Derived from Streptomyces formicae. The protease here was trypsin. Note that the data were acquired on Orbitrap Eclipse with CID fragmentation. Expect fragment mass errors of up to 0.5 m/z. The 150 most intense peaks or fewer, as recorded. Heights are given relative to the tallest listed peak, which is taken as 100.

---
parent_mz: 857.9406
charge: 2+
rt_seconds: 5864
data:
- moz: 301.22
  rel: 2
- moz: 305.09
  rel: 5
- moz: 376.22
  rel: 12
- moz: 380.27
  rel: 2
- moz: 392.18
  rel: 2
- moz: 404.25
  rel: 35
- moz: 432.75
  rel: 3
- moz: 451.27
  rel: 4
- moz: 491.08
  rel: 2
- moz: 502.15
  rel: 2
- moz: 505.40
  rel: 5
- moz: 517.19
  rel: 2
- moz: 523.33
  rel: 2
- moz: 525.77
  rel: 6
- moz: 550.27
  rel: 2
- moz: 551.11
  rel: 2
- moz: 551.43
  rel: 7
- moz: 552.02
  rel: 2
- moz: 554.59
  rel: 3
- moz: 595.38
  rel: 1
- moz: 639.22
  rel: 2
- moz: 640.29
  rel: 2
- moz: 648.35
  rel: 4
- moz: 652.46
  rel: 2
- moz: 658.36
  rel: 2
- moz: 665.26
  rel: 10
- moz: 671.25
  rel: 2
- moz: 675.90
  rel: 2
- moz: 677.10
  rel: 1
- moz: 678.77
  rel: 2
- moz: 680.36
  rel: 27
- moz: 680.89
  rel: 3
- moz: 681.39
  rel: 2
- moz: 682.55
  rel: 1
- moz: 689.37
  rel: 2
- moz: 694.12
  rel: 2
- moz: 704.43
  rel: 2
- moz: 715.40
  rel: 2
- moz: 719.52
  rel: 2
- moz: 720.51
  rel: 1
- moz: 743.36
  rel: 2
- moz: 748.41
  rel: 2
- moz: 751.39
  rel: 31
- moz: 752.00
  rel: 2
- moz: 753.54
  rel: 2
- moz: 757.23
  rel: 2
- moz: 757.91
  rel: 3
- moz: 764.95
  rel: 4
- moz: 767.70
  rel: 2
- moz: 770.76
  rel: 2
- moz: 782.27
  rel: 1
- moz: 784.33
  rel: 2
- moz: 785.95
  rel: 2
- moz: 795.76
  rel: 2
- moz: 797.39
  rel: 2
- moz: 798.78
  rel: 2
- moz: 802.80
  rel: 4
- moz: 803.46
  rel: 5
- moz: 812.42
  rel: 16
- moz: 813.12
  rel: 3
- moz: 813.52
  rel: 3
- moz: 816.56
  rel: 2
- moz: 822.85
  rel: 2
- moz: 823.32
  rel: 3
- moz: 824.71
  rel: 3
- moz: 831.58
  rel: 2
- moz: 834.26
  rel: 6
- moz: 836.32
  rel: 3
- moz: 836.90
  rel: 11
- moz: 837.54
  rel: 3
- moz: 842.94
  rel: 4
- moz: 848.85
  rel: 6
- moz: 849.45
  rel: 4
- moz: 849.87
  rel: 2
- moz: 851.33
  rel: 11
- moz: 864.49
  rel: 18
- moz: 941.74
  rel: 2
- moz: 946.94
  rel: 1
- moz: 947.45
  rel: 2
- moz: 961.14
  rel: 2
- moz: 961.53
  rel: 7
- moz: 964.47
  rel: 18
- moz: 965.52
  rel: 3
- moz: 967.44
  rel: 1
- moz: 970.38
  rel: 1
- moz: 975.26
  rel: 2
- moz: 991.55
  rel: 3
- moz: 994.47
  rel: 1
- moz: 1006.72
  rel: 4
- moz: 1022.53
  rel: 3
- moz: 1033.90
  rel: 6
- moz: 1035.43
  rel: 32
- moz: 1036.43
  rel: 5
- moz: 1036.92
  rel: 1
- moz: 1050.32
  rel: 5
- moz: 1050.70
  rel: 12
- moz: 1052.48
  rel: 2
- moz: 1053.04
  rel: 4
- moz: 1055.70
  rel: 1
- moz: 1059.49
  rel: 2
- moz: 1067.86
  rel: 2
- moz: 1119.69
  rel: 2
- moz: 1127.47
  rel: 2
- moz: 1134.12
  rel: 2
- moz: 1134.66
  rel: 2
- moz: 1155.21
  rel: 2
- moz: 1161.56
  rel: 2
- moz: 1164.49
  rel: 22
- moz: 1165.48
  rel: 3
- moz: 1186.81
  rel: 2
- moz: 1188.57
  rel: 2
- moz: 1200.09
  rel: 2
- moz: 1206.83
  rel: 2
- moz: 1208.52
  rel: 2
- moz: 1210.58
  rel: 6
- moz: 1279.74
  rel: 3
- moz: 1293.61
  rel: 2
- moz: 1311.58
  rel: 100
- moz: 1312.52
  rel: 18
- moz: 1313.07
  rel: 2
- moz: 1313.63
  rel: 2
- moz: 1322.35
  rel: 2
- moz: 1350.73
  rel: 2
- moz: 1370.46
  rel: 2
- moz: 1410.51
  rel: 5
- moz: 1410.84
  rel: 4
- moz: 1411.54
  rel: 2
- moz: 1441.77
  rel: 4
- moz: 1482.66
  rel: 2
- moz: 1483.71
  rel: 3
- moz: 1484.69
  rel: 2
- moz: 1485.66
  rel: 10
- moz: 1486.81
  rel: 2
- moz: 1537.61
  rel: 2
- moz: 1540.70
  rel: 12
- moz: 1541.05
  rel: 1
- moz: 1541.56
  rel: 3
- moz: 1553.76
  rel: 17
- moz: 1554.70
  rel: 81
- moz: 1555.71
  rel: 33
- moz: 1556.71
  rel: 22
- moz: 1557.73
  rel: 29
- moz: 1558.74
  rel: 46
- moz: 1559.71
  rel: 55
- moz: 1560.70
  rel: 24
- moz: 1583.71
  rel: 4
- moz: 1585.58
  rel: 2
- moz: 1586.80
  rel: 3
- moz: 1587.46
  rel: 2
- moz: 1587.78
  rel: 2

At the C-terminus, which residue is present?
Arginine [R].

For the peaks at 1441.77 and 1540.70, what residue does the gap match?
A difference of 98.93 is observed; it matches valine (V), residue mass 99.07.

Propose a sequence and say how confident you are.
[+304.2071]-VFEALWC[+57.0215]C[+57.0215]AVR
ID confidence: 99%
Not ruled out: n/a

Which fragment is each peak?
665.26 is y(5); 851.33 is y(6); 964.47 is y(7); 1035.43 is y(8); 1164.49 is y(9); 1311.58 is y(10); 404.25 is b(1); 551.43 is b(2); 680.36 is b(3); 751.39 is b(4); 864.49 is b(5); 1050.70 is b(6); 1210.58 is b(7); 1441.77 is b(9); 1540.70 is b(10); 834.26 is y(6)-NH3; 947.45 is y(7)-NH3; 1293.61 is y(10)-H2O; 376.22 is a(1); 523.33 is a(2); 652.46 is a(3); 1022.53 is a(6); 965.52 is y(7) 13C; 1036.43 is y(8) 13C; 1165.48 is y(9) 13C; 1312.52 is y(10) 13C